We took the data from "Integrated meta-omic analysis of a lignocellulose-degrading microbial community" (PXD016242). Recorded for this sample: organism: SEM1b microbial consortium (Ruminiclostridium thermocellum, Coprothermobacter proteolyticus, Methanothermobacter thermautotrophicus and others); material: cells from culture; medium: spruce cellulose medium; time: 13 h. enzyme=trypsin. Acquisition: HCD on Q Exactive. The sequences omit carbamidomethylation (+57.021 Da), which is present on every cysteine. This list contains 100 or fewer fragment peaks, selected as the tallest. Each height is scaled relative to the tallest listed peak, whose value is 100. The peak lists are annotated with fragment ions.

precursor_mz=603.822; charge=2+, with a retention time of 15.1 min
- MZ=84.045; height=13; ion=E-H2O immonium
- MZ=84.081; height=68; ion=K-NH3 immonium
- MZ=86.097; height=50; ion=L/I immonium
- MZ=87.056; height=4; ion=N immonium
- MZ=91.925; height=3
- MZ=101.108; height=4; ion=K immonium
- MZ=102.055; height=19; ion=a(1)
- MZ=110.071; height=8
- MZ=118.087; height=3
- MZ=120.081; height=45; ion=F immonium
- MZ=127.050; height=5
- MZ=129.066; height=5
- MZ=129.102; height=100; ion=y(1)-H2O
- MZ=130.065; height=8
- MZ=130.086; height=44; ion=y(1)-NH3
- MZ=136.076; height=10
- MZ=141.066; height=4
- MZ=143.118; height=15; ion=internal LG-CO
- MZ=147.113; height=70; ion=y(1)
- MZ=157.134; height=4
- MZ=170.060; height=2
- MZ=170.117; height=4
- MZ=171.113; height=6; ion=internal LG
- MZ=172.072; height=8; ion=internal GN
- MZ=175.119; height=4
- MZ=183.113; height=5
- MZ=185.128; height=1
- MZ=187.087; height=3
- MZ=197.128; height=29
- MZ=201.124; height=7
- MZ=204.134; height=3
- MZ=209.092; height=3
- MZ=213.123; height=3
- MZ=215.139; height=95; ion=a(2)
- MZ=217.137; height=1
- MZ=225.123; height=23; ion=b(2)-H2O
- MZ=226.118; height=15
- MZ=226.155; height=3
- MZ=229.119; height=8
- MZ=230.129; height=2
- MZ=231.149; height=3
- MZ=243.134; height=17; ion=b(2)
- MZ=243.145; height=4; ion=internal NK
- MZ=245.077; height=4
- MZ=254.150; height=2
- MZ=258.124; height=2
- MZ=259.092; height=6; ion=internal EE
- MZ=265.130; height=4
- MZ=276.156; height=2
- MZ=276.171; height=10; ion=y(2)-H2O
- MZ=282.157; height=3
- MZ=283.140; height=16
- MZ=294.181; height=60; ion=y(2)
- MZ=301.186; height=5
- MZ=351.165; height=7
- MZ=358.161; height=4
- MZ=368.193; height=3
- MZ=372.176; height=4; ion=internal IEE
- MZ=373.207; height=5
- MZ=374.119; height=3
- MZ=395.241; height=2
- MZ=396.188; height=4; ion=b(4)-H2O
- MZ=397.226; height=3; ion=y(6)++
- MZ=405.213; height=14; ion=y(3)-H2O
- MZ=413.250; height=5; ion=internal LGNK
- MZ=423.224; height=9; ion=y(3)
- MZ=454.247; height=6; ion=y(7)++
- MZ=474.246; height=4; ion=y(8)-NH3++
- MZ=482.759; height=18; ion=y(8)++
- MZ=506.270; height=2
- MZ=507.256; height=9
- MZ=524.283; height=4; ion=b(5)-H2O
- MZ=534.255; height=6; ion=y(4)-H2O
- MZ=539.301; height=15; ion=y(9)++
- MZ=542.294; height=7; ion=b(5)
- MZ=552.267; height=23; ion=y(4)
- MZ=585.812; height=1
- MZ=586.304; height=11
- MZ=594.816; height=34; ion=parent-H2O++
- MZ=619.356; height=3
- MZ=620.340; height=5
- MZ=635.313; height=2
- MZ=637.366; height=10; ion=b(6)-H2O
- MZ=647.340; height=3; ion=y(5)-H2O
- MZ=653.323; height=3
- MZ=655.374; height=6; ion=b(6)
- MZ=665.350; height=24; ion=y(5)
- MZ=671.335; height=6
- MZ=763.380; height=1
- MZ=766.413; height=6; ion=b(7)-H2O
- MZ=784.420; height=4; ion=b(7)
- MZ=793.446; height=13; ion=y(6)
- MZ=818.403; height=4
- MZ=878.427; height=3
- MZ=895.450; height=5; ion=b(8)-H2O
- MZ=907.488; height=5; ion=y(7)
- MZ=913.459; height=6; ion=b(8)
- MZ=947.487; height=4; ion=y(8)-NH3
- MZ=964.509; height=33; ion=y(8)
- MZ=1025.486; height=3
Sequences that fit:
  ELGNKIEEFK (0.99)
Modified residues: none
Formula: C54H87N13O18
Monoisotopic mass: 1205.6292 Da
Intensity explained: 78%
Backbone bonds with an ion: 9 of 9
Protein's organism: Acetivibrio thermocellus
Residues whose order the peaks leave open: none